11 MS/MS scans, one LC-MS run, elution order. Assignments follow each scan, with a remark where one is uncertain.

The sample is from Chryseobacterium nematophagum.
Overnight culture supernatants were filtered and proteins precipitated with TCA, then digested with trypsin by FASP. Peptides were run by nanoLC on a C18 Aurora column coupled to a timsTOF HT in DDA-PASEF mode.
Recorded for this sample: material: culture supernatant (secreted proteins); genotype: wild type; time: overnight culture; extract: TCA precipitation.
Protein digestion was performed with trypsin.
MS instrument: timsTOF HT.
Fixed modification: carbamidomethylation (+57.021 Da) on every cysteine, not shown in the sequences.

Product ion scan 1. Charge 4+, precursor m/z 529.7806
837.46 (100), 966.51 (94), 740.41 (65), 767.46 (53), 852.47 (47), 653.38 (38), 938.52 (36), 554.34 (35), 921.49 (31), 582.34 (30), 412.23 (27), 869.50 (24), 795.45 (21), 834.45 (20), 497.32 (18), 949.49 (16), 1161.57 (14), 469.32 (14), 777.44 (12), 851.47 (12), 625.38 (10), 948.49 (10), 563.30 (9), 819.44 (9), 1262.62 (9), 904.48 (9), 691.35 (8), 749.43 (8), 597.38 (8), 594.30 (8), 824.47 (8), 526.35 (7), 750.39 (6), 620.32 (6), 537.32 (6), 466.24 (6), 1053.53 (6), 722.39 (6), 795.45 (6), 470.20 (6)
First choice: RLNLGAT[Dehydrated]SGNPDTPSAGIHGAK
Est. probability: 0.45
Runners-up: RLNLGATS[Dehydrated]GNPDTPSAGIHGAK (confidence 0.40)
The doubt is over which residue is modified.
Identified fragments (top candidate): y4 (412.23); a4 (469.32); b4 (497.32); a5 (526.35); b5-NH3 (537.32); b5 (554.34); internal PSAGIH (563.30); y6 (582.34); a6 (597.38); b6 (625.38); y7 (653.38); y8-H2O (722.39); y8 (740.41); a8 (767.46); b8-H2O (777.44); b8 (795.45); y9-H2O (819.44); a9 (824.47); b9-H2O (834.45); y9 (837.46); b9 (852.47); a10 (938.52); b10-NH3 (949.49); b10 (966.51); y11 (1053.53); b12-NH3 (1161.57); b13-NH3 (1262.62)

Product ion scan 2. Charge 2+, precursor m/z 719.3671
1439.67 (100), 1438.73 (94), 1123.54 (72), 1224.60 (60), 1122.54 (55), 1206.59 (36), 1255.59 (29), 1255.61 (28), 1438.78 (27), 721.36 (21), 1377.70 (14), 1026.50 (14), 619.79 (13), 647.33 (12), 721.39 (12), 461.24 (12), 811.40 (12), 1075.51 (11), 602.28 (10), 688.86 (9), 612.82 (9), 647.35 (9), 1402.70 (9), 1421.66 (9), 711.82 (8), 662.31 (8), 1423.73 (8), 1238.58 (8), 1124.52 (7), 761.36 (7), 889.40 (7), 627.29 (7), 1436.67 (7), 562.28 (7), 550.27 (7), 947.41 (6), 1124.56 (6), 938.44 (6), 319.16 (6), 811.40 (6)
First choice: ITTPSQYSVAAN[Deamidated]GK
Est. probability: 0.40
Identified fragments: y3 (319.16); y5 (461.24); y7 (647.33); y11 (1122.54); y11 iso1 (1123.54)

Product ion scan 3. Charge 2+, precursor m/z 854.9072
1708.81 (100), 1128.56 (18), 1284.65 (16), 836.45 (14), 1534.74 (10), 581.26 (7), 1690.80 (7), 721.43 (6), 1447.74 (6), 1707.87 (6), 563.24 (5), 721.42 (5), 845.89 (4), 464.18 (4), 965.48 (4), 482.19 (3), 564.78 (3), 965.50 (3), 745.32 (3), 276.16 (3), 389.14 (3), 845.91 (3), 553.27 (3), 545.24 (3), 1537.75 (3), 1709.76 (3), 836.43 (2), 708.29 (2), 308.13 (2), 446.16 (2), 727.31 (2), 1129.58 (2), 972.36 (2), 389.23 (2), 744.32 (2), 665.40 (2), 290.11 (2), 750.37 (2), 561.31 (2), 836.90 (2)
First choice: SSSYGVYEN[Deamidated]GKFIEK
Est. probability: 0.98
Theoretical neutral mass: 1707.7992 Da; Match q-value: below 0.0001; Order not fixed by the main ion series: S3-Y4, G10-I13, E14-K15
Identified fragments: y2 (276.16); internal SYG-H2O (290.11); internal SYG (308.13); b5-H2O (464.18); b5 (482.19); b6-H2O (563.24); y9 2+ (564.78); b6 (581.26); y6 (721.43); b7 (744.32); y7 (836.45); p-H2O 2+ (845.89); y9 (1128.56); y11 (1284.65); y13 (1534.74); p (1708.81)

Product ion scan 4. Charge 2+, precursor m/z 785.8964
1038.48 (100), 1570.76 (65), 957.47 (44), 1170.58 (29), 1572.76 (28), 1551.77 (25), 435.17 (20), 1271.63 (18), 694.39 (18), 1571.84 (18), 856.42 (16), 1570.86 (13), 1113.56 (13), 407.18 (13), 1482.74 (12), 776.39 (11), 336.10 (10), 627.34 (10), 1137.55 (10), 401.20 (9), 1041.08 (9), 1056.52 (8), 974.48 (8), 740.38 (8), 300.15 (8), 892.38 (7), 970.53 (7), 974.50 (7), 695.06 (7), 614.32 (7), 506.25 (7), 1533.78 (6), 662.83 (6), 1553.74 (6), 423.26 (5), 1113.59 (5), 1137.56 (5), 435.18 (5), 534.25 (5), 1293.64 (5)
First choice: IDATGGVTNN[Deamidated]GFYLK
Est. probability: 0.85
Runners-up: IDATGGVTN[Deamidated]NGFYLK (confidence 0.10)
The doubt is over which residue is modified.
Theoretical neutral mass: 1569.7675 Da; Order not fixed by the main ion series: I1-A3, N9-N10, G11-F12, Y13-K15
Identified fragments (top candidate): b3 (300.15); b4 (401.20); y3 (423.26); b7 (614.32); y5 (627.34); y13-H2O 2+ (662.83); y7 (856.42); y8 (957.47); y9 (1056.52); y10 (1113.56); y11 (1170.58); y12 (1271.63); p (1570.76)

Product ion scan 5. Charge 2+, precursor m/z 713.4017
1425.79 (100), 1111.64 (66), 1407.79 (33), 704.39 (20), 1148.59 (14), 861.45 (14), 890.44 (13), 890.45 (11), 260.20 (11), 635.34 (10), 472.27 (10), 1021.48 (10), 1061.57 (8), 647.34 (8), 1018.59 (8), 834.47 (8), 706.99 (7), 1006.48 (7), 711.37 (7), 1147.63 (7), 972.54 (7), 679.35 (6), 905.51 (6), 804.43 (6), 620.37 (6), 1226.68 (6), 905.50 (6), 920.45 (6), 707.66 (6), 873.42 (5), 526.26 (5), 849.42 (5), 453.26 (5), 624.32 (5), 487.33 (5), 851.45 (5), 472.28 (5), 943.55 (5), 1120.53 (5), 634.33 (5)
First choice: EGKPAN[Deamidated]IIDNILK
Est. probability: 0.95
Theoretical neutral mass: 1424.7875 Da; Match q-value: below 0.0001; Order not fixed by the main ion series: E1-G2, P4-A5, N6-I7, I8-D9, N10-I11, L12-K13
Identified fragments: y2 (260.20); y8 2+ (472.28); y4 (487.33); y11 2+ (620.37); p-H2O 2+ (704.39); b7 (711.37); y8 (943.55); y10 (1111.64); b11-H2O (1148.59); p (1425.79)

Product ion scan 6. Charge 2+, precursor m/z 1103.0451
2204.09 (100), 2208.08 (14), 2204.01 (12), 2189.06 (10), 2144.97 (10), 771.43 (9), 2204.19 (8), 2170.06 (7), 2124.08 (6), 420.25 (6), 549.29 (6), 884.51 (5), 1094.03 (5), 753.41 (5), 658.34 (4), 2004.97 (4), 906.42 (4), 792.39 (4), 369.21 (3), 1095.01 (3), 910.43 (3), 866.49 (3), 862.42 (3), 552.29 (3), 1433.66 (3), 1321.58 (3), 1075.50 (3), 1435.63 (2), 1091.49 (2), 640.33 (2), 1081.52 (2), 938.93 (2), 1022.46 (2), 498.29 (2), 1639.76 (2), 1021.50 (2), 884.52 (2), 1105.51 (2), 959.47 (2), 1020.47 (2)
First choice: LSSVLDGVLDN[Deamidated]ANNGWESVSK
Est. probability: 0.75
Runners-up: LSSVLDGVLDNANN[Deamidated]GWESVSK (confidence 0.05); LSSVLDGVLDNAN[Deamidated]NGWESVSK (confidence 0.05)
The doubt is over which residue is modified.
Identified fragments (top candidate): b4-H2O (369.21); y4 (420.25); y5 (549.29); b8-H2O (753.41); b8 (771.43); y7 (792.39); b9-H2O (866.49); b9 (884.51); y8 (906.42); y18 2+ (959.47); y9 (1020.47); p-H2O 2+ (1094.03); y12 (1321.58); b16-NH3 (1639.76); y19 (2004.97)

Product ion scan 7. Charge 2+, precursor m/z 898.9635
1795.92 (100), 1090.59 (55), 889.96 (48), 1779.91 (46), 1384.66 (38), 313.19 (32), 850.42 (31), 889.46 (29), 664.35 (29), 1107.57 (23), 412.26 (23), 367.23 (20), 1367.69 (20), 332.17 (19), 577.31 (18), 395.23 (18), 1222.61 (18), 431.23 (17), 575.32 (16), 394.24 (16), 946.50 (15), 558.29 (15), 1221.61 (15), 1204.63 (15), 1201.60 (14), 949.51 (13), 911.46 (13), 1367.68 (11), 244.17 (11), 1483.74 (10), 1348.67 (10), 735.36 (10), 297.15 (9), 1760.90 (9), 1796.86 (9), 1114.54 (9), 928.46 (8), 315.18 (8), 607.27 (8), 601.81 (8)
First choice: QLAVYNGTVWSFWKP selected as M+1
Est. probability: 0.99
Theoretical neutral mass: 1794.9093 Da; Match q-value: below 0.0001; Order not fixed by the main ion series: Q1-A3, G7-T8, F12-W13, K14-P15
Identified fragments: y2 (244.17); b3 (313.19); internal WK (315.18); b4-H2O (394.24); b4-NH3 (395.23); b4 (412.26); b5-NH3 (558.29); b5 (575.32); y4 (577.31); internal WSFW (607.27); y5 (664.35); y6 (850.42); p-H2O 2+ (889.46); p-H2O 2+ iso1 (889.96); b9 (946.50); y7 (949.51); y9 (1107.57); b11-H2O (1201.60); y10 (1221.61); y10 iso1 (1222.61); b12-H2O (1348.67); y11 (1384.66); y12 (1483.74); p (1795.92)

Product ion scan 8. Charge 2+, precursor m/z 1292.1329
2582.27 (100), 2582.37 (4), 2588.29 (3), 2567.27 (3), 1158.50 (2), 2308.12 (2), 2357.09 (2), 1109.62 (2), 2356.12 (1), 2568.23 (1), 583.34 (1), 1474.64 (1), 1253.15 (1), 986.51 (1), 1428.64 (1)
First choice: no reliable match

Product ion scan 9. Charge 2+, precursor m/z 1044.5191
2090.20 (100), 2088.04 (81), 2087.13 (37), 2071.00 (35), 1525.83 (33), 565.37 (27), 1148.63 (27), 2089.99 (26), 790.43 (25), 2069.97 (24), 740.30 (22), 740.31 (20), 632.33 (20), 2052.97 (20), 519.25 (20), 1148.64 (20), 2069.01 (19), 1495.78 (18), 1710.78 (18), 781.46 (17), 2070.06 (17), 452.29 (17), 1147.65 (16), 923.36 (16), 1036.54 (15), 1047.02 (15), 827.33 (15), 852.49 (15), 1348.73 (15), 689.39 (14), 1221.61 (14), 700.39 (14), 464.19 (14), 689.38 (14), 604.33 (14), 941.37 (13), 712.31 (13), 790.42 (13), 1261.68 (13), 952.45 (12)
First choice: NWYQ[Deamidated]FSNPFLTNLDLSK
Est. probability: 0.75
Runners-up: N[Deamidated]WYQFSNPFLTNLDLSK (confidence 0.10)
The doubt is over which residue is modified.
Identified fragments (top candidate): b3 (464.19); y6 (689.38); a5 (712.31); b5 (740.31); y7 (790.43); b6 (827.33); b7-H2O (923.36); b7 (941.37); y10 (1147.65); y10 iso1 (1148.64); y11 (1261.68); y12 (1348.73); y13 (1495.78)

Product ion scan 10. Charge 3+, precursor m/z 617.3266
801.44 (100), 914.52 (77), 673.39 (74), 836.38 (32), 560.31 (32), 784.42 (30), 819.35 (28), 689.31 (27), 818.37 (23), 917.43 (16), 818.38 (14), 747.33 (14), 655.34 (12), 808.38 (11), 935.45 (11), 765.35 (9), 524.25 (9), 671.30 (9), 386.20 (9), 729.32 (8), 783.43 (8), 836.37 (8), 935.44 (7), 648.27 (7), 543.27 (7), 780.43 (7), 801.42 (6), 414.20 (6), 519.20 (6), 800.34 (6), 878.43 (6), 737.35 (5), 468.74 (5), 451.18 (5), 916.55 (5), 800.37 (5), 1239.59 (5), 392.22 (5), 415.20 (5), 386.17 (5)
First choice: AVNTSTDFVIQLDNAIK selected as M+1
Est. probability: 0.90
Theoretical neutral mass: 1847.9629 Da; Order not fixed by the main ion series: A1-T4, S5-D7, D13-K17
Identified fragments: b4 (386.20); y7-H2O 2+ (392.22); internal LDNA (414.20); internal STDF (451.18); y5-NH3 (543.27); y5 (560.31); b7-H2O (671.30); y6 (673.39); b7 (689.31); y7-H2O (783.43); y7-NH3 (784.42); y7 (801.44); a8 (808.38); b8-H2O (818.37); b8-NH3 (819.35); b8 (836.38); y8 (914.52); b9-H2O (917.43); b9 (935.45)

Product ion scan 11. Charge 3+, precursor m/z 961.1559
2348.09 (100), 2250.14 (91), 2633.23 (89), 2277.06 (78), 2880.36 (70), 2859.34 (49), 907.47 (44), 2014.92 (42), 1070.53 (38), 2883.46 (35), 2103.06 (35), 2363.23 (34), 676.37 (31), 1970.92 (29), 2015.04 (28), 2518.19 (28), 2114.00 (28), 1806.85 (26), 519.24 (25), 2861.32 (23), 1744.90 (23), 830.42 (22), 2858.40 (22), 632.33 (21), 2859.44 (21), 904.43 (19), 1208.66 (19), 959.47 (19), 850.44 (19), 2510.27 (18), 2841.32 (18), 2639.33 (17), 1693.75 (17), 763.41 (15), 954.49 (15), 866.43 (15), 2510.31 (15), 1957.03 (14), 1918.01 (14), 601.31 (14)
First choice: LEEFIFSGTISGIYDPNGKAPVNIN[Deamidated]GK
Est. probability: 0.35
Runners-up: LEEFIFSGTISGIYDPN[Deamidated]GKAPVNINGK (confidence 0.20); LEEFIFSGTISGIYDPNGKAPVN[Deamidated]INGK (confidence 0.05)
The doubt is over which residue is modified.
Identified fragments (top candidate): b4 (519.24); b5 (632.33); b7 (866.43); b20 2+ (1070.53); y17 (1744.90); y21 (2103.06); y22 (2250.14); y23 (2363.23); y24 (2510.31); y25 (2639.33)